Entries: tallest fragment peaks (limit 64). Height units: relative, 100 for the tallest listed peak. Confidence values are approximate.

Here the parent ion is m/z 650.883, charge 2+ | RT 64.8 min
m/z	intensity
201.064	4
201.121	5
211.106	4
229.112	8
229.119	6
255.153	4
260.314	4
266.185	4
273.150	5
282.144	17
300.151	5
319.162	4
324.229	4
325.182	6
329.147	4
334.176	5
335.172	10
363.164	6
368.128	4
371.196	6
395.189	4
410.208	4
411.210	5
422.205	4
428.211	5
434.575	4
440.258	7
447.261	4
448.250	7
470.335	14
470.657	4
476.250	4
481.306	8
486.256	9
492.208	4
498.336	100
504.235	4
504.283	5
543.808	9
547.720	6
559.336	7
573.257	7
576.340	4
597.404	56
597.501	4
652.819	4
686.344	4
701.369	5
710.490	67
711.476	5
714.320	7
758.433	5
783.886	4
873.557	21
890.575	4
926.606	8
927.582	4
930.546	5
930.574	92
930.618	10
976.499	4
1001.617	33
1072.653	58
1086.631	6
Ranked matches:
* EVAAGYLVPLLR	firm, 99%
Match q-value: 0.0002
Source protein: tRNA (guanosine(18)-2'-O)-methyltransferase TARBP1 (TARBP1, Q13395)
Location: 63-74
Stretches of unproven order: E1-V2, P9-R12
Labelled peaks: a2 (201.121); b2-18 (211.106); b2 (229.119); b3-18 (282.144); b3 (300.151); internal-PLL (324.229); internal-GYL (334.176); internal-AAGY (363.164); b4 (371.196); b5-18 (410.208); b5 (428.211); y4-17 (481.306); y4 (498.336); b6-18 (573.257); y5 (597.404); b7-18 (686.344); y6 (710.490); y7 (873.557); y8 (930.574); y9 (1001.617); y10 (1072.653)

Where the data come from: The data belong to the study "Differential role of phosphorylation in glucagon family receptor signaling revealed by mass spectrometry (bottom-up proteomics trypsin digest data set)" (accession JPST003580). Species: Homo sapiens. Recorded for this sample: strain: FreeStyle 293-F; material: cells; treatment: biotinylated GCGR agonist; dose: 1 µM; time: 10 min. The proteins underwent trypsin digestion.